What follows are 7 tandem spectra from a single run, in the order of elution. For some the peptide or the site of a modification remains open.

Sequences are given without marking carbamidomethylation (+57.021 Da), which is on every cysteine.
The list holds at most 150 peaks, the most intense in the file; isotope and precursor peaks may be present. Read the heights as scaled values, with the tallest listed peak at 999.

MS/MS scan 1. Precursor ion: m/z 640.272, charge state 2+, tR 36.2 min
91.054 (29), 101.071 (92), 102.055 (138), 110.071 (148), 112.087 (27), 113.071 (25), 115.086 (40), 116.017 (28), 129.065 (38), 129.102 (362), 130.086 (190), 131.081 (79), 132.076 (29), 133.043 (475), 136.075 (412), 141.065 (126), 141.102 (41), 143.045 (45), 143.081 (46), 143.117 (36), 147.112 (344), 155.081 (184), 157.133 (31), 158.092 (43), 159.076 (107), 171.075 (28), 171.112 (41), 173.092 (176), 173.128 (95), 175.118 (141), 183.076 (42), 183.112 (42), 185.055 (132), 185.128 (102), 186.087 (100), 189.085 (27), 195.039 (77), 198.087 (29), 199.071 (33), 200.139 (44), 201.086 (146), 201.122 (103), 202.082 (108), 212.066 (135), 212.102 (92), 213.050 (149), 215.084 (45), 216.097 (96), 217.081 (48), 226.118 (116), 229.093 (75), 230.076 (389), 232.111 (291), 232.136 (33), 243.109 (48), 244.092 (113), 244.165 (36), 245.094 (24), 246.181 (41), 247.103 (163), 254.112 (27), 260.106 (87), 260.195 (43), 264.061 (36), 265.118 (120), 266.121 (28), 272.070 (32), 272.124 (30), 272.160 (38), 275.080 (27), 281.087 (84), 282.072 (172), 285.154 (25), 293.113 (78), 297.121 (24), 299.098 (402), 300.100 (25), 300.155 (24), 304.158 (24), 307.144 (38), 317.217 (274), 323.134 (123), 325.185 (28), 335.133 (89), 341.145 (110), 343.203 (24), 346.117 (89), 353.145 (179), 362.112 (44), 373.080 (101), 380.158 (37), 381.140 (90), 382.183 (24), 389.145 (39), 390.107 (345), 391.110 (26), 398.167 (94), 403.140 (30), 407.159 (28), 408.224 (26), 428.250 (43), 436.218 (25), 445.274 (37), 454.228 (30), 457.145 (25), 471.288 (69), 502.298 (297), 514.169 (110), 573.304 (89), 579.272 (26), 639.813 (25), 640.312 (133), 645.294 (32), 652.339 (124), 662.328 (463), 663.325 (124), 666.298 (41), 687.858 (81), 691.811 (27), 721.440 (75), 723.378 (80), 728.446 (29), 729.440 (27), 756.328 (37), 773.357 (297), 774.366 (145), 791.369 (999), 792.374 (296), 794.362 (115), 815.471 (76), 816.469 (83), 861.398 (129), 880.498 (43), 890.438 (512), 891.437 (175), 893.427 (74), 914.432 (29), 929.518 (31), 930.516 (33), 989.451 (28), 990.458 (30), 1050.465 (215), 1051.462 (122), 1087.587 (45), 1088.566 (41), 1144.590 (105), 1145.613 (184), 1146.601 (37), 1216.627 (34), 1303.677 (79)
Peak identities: 147.112 (y1); 260.195 (y2); 317.217 (y3); 445.274 (y4); 502.298 (y5); 662.328 (y6); 791.369 (y7); 890.438 (y8); 1050.465 (y9); 230.076 (b2); 390.107 (b3); 129.102 (y1-H2O); 130.086 (y1-NH3); 428.250 (y4-NH3); 773.357 (y7-H2O); 212.066 (b2-H2O); 213.050 (b2-NH3); 373.080 (b3-NH3); 202.082 (a2); 362.112 (a3); 243.109 (internal GQG); 346.117 (internal CGQ); 389.145 (internal CVE); 403.140 (internal CGQG); 101.071 (imm(Q)); 102.055 (imm(E)); 133.043 (imm(C(cam))); 391.110 (b3 isotope); 663.325 (y6 isotope); 774.366 (y7-H2O isotope); 792.374 (y7 isotope); 891.437 (y8 isotope); 1051.462 (y9 isotope)
Plausible peptides:
1) DNCVECGQGLK, firm
Taxon: Mytilus edulis

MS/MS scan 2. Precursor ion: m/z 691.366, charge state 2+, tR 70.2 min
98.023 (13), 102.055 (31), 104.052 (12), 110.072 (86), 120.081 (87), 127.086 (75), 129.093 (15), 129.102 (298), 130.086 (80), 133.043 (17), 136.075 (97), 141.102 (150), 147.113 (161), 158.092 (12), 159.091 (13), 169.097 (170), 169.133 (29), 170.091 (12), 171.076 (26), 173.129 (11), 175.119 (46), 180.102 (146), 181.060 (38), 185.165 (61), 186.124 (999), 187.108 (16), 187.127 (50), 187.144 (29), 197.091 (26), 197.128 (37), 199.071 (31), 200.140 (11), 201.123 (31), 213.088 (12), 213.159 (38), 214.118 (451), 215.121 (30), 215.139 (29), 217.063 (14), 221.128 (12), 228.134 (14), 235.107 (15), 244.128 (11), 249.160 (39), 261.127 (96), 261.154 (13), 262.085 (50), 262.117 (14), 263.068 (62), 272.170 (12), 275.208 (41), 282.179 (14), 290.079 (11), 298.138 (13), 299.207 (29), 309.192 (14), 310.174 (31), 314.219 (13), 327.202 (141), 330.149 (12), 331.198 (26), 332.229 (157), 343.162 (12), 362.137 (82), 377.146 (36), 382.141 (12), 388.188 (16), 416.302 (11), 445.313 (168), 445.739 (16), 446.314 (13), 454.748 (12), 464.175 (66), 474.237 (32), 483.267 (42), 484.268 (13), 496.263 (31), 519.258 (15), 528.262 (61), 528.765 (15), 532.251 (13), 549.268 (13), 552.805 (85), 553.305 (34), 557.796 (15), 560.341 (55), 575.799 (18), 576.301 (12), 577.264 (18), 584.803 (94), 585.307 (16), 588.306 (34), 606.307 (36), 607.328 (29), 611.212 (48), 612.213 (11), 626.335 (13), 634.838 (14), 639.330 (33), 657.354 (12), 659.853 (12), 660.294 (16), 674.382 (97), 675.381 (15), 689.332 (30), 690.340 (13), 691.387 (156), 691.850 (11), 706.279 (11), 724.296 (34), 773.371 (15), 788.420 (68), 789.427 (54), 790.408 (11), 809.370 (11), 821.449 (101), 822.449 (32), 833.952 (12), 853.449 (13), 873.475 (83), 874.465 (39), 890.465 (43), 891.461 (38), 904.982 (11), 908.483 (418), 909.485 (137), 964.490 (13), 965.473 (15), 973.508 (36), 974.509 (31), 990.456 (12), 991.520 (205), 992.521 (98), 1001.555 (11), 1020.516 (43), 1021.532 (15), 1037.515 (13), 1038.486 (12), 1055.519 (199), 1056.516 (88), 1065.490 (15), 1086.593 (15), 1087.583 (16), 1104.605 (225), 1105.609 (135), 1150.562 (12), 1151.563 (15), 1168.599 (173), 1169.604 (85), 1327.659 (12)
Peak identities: 147.113 (y1); 275.208 (y2); 332.229 (y3); 445.313 (y4); 560.341 (y5); 674.382 (y6); 821.449 (y7); 908.483 (y8); 454.748 (y8++); 1055.519 (y9); 528.262 (y9++); 1168.599 (y10); 584.803 (y10++); 214.118 (b2); 327.202 (b3); 474.237 (b4); 129.102 (y1-H2O); 130.086 (y1-NH3); 314.219 (y3-H2O); 657.354 (y6-NH3); 890.465 (y8-H2O); 445.739 (y8-H2O++); 991.520 (y9-CH4SO); 1037.515 (y9-H2O); 1038.486 (y9-NH3); 496.263 (y9-CH4SO++); 519.258 (y9-H2O++); 1104.605 (y10-CH4SO); 552.805 (y10-CH4SO++); 575.799 (y10-H2O++); 197.091 (b2-NH3); 309.192 (b3-H2O); 310.174 (b3-NH3); 186.124 (a2); 299.207 (a3); 185.165 (internal VL-CO); 213.159 (internal VL); 235.107 (internal SF); 261.127 (internal LM(ox)); 262.117 (internal FN); 343.162 (internal NDI); 377.146 (internal FND); 382.141 (internal M(ox)SF); 464.175 (internal SFND); 104.052 (imm(M)); 120.081 (imm(F)); 187.127 (a2 isotope); 215.121 (b2 isotope); 446.314 (y4 isotope); 528.765 (y9++ isotope); 553.305 (y10-CH4SO++ isotope); 576.301 (y10-H2O++ isotope); 585.307 (y10++ isotope); 675.381 (y6 isotope); 822.449 (y7 isotope); 891.461 (y8-H2O isotope); 909.485 (y8 isotope); 992.521 (y9-CH4SO isotope); 1056.516 (y9 isotope); 1105.609 (y10-CH4SO isotope); 1169.604 (y10 isotope)
Plausible peptides:
1) NVLM(ox)SFNDIGKK, good
Taxon: Mytilus edulis

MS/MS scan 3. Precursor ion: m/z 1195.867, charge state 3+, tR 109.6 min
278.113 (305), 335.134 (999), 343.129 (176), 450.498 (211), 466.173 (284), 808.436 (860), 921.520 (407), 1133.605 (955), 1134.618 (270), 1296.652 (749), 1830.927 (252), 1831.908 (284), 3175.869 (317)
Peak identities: 808.436 (y8); 921.520 (y9); 1133.605 (y11); 1296.652 (y12); 278.113 (b2); 335.134 (b3); 466.173 (b4); 1134.618 (y11 isotope)
Plausible peptides:
1) NYGMIPEDYKPM(ox)ANDGTGFGDYPDLPAIGAHSR, tentative

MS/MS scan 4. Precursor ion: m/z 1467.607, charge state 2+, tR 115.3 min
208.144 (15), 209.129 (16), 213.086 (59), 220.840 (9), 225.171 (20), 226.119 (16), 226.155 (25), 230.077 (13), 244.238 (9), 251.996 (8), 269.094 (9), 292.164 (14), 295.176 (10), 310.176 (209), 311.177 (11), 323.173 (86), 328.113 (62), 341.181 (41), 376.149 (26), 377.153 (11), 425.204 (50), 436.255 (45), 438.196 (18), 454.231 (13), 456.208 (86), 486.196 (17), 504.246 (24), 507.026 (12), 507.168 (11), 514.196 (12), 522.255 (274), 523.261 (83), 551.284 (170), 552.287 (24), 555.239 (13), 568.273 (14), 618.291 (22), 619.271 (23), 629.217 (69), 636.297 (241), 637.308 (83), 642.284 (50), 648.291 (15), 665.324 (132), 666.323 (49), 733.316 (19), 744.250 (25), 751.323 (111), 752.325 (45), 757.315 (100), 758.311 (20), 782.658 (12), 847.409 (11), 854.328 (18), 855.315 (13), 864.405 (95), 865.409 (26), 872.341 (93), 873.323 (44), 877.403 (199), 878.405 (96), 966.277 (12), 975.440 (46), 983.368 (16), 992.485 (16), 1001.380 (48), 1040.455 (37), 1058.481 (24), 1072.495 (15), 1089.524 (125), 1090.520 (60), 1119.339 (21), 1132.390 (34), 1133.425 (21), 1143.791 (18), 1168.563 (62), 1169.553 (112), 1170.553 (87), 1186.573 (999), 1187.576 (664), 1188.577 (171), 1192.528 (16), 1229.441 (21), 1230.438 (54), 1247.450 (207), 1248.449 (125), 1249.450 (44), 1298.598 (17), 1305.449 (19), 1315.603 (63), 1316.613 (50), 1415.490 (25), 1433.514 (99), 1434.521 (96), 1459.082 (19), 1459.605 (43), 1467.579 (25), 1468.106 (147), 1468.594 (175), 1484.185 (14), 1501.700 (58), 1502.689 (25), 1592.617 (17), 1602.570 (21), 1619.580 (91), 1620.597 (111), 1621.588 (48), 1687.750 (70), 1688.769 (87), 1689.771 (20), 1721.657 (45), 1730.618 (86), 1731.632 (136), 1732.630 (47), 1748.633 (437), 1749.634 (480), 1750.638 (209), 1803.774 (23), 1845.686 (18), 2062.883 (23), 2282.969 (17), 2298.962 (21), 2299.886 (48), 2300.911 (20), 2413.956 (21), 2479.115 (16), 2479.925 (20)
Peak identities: 310.176 (y2); 425.204 (y3); 522.255 (y4); 636.297 (y5); 751.323 (y6); 864.405 (y7); 1089.524 (y9); 1186.573 (y10); 1315.603 (y11); 1501.700 (y12); 1687.750 (y14); 2062.883 (y17); 226.155 (b2); 341.181 (b3); 456.208 (b4); 642.284 (b5); 757.315 (b6); 872.341 (b7); 1001.380 (b8); 1247.450 (b10); 1433.514 (b12); 1619.580 (b13); 1748.633 (b14); 1845.686 (b15); 292.164 (y2-H2O); 504.246 (y4-H2O); 618.291 (y5-H2O); 619.271 (y5-NH3); 733.316 (y6-H2O); 975.440 (y8-NH3); 1072.495 (y9-NH3); 1168.563 (y10-H2O); 1169.553 (y10-NH3); 1298.598 (y11-NH3); 208.144 (b2-H2O); 209.129 (b2-NH3); 323.173 (b3-H2O); 438.196 (b4-H2O); 854.328 (b7-H2O); 855.315 (b7-NH3); 983.368 (b8-H2O); 1229.441 (b10-H2O); 1415.490 (b12-H2O); 1602.570 (b13-NH3); 1730.618 (b14-H2O); 1459.082 (precursor-NH3++); 213.086 (internal PD); 226.119 (internal PQ); 230.077 (internal DN); 328.113 (internal PDD); 376.149 (internal PDY); 436.255 (internal PPQI); 454.231 (internal PQID); 514.196 (internal PDDW); 551.284 (internal PPQID); 568.273 (internal PQIDN); 629.217 (internal PDDWD); 665.324 (internal PPQIDN); 744.250 (internal PDDWDD); 311.177 (y2 isotope); 377.153 (internal PDY isotope); 523.261 (y4 isotope); 552.287 (internal PPQID isotope); 666.323 (internal PPQIDN isotope); 752.325 (y6 isotope); 865.409 (y7 isotope); 1090.520 (y9 isotope); 1170.553 (y10-NH3 isotope); 1187.576 (y10 isotope); 1188.577 (y10 2nd isotope); 1248.449 (b10 isotope); 1249.450 (b10 2nd isotope); 1316.613 (y11 isotope); 1434.521 (b12 isotope); 1620.597 (b13 isotope); 1621.588 (b13 2nd isotope); 1731.632 (b14-H2O isotope); 1732.630 (b14-H2O 2nd isotope); 1749.634 (b14 isotope); 1750.638 (b14 2nd isotope)
Plausible peptides:
1) KPDDWDDEMDGEWEPPQIDNPDYK, firm
Taxon: Mytilus edulis

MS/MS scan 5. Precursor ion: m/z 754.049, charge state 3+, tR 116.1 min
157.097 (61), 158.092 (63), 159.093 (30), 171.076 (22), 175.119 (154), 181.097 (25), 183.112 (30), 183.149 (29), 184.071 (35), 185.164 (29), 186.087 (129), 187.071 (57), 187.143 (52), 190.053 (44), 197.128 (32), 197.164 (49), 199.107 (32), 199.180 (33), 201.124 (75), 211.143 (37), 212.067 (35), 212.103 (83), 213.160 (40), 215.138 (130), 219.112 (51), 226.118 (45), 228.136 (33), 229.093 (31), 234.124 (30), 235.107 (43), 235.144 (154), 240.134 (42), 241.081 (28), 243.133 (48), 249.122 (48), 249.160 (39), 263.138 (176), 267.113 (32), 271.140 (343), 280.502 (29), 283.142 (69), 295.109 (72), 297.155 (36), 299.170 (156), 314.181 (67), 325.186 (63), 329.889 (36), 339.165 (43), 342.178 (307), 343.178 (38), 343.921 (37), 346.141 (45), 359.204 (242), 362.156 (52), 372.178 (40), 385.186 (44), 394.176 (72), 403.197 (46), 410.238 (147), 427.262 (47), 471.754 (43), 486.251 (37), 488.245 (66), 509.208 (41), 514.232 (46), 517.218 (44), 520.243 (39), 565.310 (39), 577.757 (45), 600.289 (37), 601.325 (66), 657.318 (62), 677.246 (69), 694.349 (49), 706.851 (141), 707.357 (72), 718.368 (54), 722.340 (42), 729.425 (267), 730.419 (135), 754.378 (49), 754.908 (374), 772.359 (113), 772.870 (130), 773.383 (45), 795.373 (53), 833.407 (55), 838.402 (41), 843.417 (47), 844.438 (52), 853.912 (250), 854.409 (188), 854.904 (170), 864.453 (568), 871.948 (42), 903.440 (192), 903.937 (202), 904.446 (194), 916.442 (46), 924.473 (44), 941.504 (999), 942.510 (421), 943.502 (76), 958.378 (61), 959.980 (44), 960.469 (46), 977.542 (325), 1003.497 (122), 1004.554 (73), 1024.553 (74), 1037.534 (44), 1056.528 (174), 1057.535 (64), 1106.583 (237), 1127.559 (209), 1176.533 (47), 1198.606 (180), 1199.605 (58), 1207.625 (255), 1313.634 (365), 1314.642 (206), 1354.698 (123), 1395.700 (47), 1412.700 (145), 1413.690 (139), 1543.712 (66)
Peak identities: 175.119 (y1); 359.204 (y3); 488.245 (y4); 601.325 (y5); 729.425 (y6); 941.504 (y8); 1056.528 (y9); 1127.559 (y10); 1198.606 (y11); 1313.634 (y12); 657.318 (y12++); 1412.700 (y13); 706.851 (y13++); 853.912 (y15++); 903.440 (y16++); 959.980 (y17++); 157.097 (b2); 271.140 (b3); 342.178 (b4); 158.092 (y1-NH3); 924.473 (y8-NH3); 314.181 (a4); 185.164 (internal IV-CO); 186.087 (internal NA); 187.071 (internal DA); 213.160 (internal IV); 215.138 (internal IE-CO); 235.144 (internal VY-CO); 243.133 (internal IE); 263.138 (internal VY); 267.113 (internal YM-CO); 295.109 (internal YM); 299.170 (internal NAI); 346.141 (internal MVD); 486.251 (internal DKIE); 509.208 (internal YMVD); 343.178 (b4 isotope); 707.357 (y13++ isotope); 854.409 (y15++ isotope); 854.904 (y15++ 2nd isotope); 903.937 (y16++ isotope); 904.446 (y16++ 2nd isotope); 942.510 (y8 isotope); 1057.535 (y9 isotope); 1199.605 (y11 isotope); 1314.642 (y12 isotope)
Plausible peptides:
1) GVNAIVYMVDAADPDKIEPSR, firm

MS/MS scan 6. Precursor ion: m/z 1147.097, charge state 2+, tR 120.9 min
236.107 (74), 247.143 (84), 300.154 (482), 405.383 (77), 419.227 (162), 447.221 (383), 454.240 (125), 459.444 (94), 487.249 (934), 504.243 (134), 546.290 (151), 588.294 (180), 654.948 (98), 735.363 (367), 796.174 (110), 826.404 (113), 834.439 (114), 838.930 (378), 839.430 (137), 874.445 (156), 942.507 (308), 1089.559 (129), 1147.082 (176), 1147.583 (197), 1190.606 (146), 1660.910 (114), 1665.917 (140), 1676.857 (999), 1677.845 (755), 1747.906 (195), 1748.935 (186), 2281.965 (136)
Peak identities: 487.249 (y5); 588.294 (y6); 735.363 (y7); 834.439 (y8); 1676.857 (y16); 838.930 (y16++); 1747.906 (y17); 874.445 (y17++); 300.154 (b3); 447.221 (b4); 546.290 (b5); 419.227 (a4); 247.143 (internal FV); 454.240 (internal PGNGK); 839.430 (y16++ isotope)
Plausible peptides:
1) ALDFVAPGNGKFELVFTPEGGK, good
Taxon: Mytilus edulis

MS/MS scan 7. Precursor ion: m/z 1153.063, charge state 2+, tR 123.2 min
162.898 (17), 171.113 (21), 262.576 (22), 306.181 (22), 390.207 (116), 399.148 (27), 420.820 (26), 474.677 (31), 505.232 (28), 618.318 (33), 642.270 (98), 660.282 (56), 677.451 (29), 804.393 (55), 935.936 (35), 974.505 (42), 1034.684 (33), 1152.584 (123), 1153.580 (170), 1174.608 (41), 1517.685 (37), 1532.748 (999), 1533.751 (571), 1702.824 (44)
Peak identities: 390.207 (y4); 505.232 (y5); 618.318 (y6); 804.393 (y7); 974.505 (y9); 1174.608 (y11); 1532.748 (y14); 1702.824 (y16); 171.113 (b2); 660.282 (b7); 642.270 (b7-H2O); 1533.751 (y14 isotope)
Plausible peptides:
1) VATEDSGIPTCTVGLWIDAGSR, good
Taxon: Mytilus edulis

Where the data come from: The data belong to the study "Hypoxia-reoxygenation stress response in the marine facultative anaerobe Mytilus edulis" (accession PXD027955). In terms of species, the sample is from Mytilus edulis. Recorded for this sample: material: digestive gland mitochondria; extract: phosphoprotein enrichment; treatment: hypoxia-reoxygenation (10 min anoxia, 15 min reoxygenation). Proteins were digested with trypsin. Instrument used: Q Exactive.